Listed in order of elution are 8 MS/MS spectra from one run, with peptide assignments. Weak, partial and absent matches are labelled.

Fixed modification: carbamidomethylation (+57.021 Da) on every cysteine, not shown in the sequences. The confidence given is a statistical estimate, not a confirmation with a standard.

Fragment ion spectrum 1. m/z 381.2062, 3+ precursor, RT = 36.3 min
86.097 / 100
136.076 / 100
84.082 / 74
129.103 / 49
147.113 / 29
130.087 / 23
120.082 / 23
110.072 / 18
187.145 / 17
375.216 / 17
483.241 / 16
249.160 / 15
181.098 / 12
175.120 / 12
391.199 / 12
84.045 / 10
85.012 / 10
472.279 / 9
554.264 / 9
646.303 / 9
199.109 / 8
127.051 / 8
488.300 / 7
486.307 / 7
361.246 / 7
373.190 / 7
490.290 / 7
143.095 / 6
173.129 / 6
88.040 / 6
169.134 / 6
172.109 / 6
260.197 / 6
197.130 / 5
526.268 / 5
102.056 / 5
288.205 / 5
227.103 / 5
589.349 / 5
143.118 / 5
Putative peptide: KFDYPETIK picked at isotope +1
P(correct): 0.99
Identified fragments: 147.113 = y1 +K | 260.197 = y2 +I | 361.246 = y3 +T | 490.290 = y4 +E | 391.199 = b3 +KFD | 554.264 = b4 +Y | 129.103 = y1-H2O | 130.087 = y1-NH3 | 472.279 = y4-H2O | 373.190 = b3-H2O | 526.268 = a4 | 199.109 = PE-CO internal | 227.103 = PE internal | 84.045 = Imm-E-H2O | 84.082 = Imm-K-NH3 | 86.097 = Imm-L/I | 88.040 = Imm-D | 102.056 = Imm-E | 120.082 = Imm-F | 136.076 = Imm-Y

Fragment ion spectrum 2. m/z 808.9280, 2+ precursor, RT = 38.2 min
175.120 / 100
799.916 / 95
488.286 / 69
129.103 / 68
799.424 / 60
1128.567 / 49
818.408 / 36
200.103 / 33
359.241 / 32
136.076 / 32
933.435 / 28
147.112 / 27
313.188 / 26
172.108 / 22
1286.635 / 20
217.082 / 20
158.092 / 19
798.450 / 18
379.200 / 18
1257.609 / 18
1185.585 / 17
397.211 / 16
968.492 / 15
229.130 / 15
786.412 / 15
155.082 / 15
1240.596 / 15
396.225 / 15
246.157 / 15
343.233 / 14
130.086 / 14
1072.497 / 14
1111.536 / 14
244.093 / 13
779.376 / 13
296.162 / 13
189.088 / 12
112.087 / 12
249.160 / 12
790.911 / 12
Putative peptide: QAITIRDQSDEIAR picked at isotope +1
P(correct): 0.99
Identified fragments: 175.120 = y1 +R | 246.157 = y2 +A | 359.241 = y3 +I | 488.286 = y4 +E | 818.408 = y7 +QSD | 933.435 = y8 +D | 200.103 = b2 +QA | 313.188 = b3 +I | 798.450 = b7 | 1128.567 = b10 +QSD | 1257.609 = b11 +E | 158.092 = y1-NH3 | 229.130 = y2-NH3 | 1072.497 = y9-NH3 | 1185.585 = y10-NH3 | 1286.635 = y11-NH3 | 296.162 = b3-NH3 | 396.225 = b4-H2O | 397.211 = b4-NH3 | 1111.536 = b10-NH3 | 1240.596 = b11-NH3 | 172.108 = a2 | 799.424 = prec-H2O++ | 799.916 = prec-NH3++ | 244.093 = DQ internal | 112.087 = Imm-R-NH3

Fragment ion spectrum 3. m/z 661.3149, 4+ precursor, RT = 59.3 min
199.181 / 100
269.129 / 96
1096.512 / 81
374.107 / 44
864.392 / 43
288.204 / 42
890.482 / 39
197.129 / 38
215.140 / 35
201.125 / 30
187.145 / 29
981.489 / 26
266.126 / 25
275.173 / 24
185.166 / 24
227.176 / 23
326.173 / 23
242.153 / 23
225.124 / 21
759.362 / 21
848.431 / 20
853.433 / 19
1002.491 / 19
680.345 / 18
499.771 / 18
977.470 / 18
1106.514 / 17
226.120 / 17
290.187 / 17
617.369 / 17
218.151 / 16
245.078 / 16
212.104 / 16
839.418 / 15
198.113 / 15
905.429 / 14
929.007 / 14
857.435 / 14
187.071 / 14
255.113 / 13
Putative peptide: unidentified

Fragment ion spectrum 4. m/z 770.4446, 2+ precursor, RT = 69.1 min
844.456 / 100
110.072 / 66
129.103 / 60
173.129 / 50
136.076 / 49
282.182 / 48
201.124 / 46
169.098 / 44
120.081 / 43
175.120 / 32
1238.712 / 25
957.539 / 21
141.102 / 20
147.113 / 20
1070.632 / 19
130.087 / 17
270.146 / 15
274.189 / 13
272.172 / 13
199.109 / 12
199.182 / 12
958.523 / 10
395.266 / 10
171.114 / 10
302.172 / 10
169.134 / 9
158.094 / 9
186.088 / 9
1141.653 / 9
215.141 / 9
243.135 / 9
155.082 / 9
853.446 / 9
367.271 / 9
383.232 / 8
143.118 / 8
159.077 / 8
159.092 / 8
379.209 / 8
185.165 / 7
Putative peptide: TVTPALLPSQE(me)TLR
P(correct): 0.80
Alternative assignments: another sequence or form, probability 0.20
Identified fragments: 175.120 = y1 +R | 844.456 = y7 | 957.539 = y8 +L | 1070.632 = y9 +L | 1141.653 = y10 +A | 1238.712 = y11 +P | 201.124 = b2 +TV | 302.172 = b3 +T | 158.094 = y1-NH3 | 173.129 = a2 | 270.146 = TPA internal | 282.182 = PAL internal | 383.232 = TPAL internal | 395.266 = PALL internal

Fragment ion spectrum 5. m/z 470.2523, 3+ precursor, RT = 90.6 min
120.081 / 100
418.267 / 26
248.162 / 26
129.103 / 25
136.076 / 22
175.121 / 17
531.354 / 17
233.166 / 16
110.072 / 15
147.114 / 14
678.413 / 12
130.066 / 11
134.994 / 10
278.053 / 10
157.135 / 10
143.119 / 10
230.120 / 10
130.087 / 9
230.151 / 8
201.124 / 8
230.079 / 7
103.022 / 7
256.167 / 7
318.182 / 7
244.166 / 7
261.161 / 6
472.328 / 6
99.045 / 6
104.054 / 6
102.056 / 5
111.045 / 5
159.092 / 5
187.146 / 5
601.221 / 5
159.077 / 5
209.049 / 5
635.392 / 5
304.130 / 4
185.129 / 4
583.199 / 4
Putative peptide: NN(deam)TDTALFLGITK
P(correct): 0.55
Alternative assignments: N(deam)NTDTALFLGITK, probability 0.40
Too few site-determining ions to place the modification firmly.
Identified fragments for the leading candidate: 147.114 = y1 +K | 248.162 = y2 +T | 418.267 = y4 +GI | 531.354 = y5 +L | 230.079 = b2 +NN(deam) | 129.103 = y1-H2O | 130.087 = y1-NH3 | 230.151 = y2-H2O | 201.124 = y4-NH3++ | 601.221 = b6-NH3 | 157.135 = AL-CO internal | 185.129 = AL internal | 233.166 = LF-CO internal | 261.161 = LF internal | 318.182 = FLG internal | 120.081 = Imm-F

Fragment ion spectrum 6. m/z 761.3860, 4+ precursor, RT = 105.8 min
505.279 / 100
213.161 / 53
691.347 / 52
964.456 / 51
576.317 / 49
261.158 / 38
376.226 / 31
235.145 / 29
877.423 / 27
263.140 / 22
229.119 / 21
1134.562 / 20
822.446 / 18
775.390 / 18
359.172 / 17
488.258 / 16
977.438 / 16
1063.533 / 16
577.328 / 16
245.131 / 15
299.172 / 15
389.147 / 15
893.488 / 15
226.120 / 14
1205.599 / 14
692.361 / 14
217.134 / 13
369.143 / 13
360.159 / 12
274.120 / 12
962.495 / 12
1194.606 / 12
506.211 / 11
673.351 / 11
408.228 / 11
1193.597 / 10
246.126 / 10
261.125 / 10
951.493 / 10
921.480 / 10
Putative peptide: IVYVESPYMNWGVGQLAAVSWDAPFNK picked at isotope +1
P(correct): 0.95
Identified fragments: 261.158 = y2 +NK | 408.228 = y3 +F | 505.279 = y4 +P | 576.317 = y5 +A | 691.347 = y6 +D | 877.423 = y7 +W | 964.456 = y8 +S | 1063.533 = y9 +V | 1134.562 = y10 +A | 1205.599 = y11 +A | 213.161 = b2 +IV | 376.226 = b3 +Y | 951.493 = b8 | 488.258 = y4-NH3 | 673.351 = b6-H2O | 217.134 = PF-CO internal | 229.119 = VE internal | 235.145 = VY-CO internal | 245.131 = PF internal | 246.126 = SW-CO internal | 261.125 = PY internal | 263.140 = VY internal | 274.120 = SW internal | 299.172 = GQL internal | 359.172 = PFN internal | 389.147 = SWD internal | 506.211 = PYMN internal

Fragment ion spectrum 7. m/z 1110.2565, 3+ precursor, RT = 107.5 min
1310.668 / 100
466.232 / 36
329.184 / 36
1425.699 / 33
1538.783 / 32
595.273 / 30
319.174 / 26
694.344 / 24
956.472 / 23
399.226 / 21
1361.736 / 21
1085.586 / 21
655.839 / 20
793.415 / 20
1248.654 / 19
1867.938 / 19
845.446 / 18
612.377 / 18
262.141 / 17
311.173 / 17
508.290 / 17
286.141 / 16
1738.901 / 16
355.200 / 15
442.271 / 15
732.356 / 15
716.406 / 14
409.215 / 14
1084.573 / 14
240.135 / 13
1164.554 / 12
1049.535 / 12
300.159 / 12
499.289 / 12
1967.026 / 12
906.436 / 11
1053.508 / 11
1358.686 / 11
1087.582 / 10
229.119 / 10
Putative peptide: AKELGLSSGLEYLVESIIDPEKYVVEGFDK picked at isotope +1
P(correct): 0.99
Identified fragments: 262.141 = y2 +DK | 409.215 = y3 +F | 466.232 = y4 +G | 595.273 = y5 +E | 694.344 = y6 +V | 793.415 = y7 +V | 956.472 = y8 +Y | 1084.573 = y9 +K | 1310.668 = y11 +PE | 655.839 = y11++ | 1425.699 = y12 +D | 1538.783 = y13 +I | 1738.901 = y15 +SI | 1867.938 = y16 +E | 1967.026 = y17 +V | 1358.686 = y24++ | 329.184 = b3 +AKE | 442.271 = b4 +L | 499.289 = b5 +G | 612.377 = b6 +L | 1085.586 = b11 | 1248.654 = b12 +Y | 1361.736 = b13 +L | 311.173 = b3-H2O | 229.119 = VE internal | 286.141 = VEG internal | 300.159 = ELG internal | 355.200 = PEK internal | 716.406 = PEKYVV internal

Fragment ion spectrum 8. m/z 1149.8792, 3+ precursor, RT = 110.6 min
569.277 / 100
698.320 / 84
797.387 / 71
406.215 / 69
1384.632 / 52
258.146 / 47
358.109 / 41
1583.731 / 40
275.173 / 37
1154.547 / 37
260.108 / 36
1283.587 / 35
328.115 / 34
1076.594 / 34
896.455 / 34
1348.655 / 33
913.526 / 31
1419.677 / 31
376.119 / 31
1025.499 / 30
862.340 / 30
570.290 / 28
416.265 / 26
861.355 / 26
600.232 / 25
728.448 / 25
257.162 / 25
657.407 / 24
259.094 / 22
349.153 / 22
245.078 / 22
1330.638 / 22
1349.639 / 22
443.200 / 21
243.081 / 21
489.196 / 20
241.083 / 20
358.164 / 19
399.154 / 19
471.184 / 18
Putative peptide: EMDLENFLDKIADETVAQTEEEVVEYMQK picked at isotope +1
P(correct): 0.99
Identified fragments: 275.173 = y2 +QK | 406.215 = y3 +M | 569.277 = y4 +Y | 698.320 = y5 +E | 797.387 = y6 +V | 896.455 = y7 +V | 1025.499 = y8 +E | 1154.547 = y9 +E | 1283.587 = y10 +E | 1384.632 = y11 +T | 1583.731 = y13 +AQ | 376.119 = b3 +EMD | 1348.655 = b11 | 1419.677 = b12 +A | 257.162 = y2-H2O | 258.146 = y2-NH3 | 1349.639 = y23-NH3++ | 243.081 = b2-H2O | 358.109 = b3-H2O | 600.232 = b5-H2O | 861.355 = b7-H2O | 862.340 = b7-NH3 | 1330.638 = b11-H2O | 241.083 = EE-H2O internal | 245.078 = DE internal | 259.094 = EE internal | 260.108 = MQ internal | 358.164 = DLE internal

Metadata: The study covers Candidatus Kuenenia stuttgartensis and Candidatus Brocadia sapporoensis. The enzyme used for digestion was trypsin. The instrument was Q Exactive, and the fragmentation method was HCD.